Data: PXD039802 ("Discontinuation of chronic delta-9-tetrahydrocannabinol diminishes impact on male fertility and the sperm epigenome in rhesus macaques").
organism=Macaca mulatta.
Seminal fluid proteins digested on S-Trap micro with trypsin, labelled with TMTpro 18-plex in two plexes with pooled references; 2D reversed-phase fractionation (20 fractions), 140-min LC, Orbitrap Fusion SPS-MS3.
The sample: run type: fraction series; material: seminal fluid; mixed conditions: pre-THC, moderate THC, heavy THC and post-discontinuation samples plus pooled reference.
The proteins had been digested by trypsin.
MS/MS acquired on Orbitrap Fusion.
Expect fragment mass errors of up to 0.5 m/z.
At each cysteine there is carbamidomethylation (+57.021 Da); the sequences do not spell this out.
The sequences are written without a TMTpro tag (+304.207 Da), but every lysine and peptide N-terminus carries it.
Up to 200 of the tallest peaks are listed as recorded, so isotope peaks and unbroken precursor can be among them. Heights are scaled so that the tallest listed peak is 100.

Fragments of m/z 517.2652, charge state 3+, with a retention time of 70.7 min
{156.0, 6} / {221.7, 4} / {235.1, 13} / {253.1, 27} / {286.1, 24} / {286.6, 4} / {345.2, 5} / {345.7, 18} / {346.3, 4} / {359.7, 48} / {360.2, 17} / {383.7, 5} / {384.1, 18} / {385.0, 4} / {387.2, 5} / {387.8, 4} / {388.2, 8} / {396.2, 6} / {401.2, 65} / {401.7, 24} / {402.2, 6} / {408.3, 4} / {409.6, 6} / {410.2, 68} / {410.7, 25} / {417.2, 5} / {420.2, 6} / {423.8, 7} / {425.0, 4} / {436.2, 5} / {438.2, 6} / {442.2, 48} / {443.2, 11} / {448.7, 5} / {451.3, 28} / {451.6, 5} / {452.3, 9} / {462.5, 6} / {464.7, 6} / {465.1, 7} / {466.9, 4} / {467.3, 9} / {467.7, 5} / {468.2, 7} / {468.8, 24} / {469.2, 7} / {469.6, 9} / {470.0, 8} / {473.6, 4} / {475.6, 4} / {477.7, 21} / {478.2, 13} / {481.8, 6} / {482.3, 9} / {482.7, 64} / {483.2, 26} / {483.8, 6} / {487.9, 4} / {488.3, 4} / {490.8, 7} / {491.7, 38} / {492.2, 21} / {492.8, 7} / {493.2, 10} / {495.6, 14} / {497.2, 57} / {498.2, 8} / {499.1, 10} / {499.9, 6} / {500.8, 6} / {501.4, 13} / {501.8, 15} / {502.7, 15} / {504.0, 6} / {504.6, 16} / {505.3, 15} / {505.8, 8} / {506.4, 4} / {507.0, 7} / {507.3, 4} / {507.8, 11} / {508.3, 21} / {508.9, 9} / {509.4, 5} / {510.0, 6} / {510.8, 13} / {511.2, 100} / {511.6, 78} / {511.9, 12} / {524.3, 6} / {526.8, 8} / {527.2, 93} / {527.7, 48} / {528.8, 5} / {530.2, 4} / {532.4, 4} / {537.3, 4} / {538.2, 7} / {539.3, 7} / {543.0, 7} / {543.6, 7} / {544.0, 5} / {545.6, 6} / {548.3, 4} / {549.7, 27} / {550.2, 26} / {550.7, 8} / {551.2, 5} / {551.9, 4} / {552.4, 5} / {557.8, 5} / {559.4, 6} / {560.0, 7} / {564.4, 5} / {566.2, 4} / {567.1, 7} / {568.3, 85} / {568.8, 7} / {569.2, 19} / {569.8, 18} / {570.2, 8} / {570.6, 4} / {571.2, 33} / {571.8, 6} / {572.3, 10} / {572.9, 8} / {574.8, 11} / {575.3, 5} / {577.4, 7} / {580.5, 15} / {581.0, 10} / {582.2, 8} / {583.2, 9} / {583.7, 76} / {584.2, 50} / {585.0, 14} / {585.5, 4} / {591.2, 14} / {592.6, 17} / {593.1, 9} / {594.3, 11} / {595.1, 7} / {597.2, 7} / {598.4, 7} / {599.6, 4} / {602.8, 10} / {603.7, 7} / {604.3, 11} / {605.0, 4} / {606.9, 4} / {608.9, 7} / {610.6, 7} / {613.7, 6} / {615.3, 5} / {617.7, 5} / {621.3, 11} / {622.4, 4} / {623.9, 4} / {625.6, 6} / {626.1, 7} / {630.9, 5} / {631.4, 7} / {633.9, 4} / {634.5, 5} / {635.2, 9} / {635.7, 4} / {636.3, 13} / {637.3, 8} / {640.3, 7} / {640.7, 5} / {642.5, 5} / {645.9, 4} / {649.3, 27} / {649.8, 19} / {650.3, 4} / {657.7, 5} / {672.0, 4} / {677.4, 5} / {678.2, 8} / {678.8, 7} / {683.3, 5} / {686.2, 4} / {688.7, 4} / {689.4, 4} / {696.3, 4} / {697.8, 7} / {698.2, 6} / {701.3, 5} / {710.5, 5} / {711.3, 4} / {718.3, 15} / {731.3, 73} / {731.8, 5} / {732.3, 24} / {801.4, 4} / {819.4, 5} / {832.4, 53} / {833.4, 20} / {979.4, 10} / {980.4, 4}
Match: HEFTYALMPH
Confidence in the match: 99%
Precursor error: +1.2 ppm
Matched intensity: 38%
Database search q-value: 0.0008
From protein: Alpha-mannosidase 2C1 (MAN2C1, I0FGW0)
Residues: 902-911
Stretches of unproven order: P9-H10
Peaks accounted for: y2-H2O (235.1); y2 (253.1); b2 2+ (286.1); b3 2+ (359.7); y3 (384.1); y3 13C (385.0); b4 2+ (410.2); b1 (442.2); b1 13C (443.2); b5-H2O 2+ (482.7); b5 2+ (491.7); y4 (497.2); y4 13C (498.2); prec-H2O 3+ (511.2); b6 2+ (527.2); y5 (568.3); b2 (571.2); b7 2+ (583.7); b8 2+ (649.3); b3 (718.3); y6 (731.3); b4 (819.4); y7 (832.4); y7 13C (833.4); y8 (979.4); y8 13C (980.4)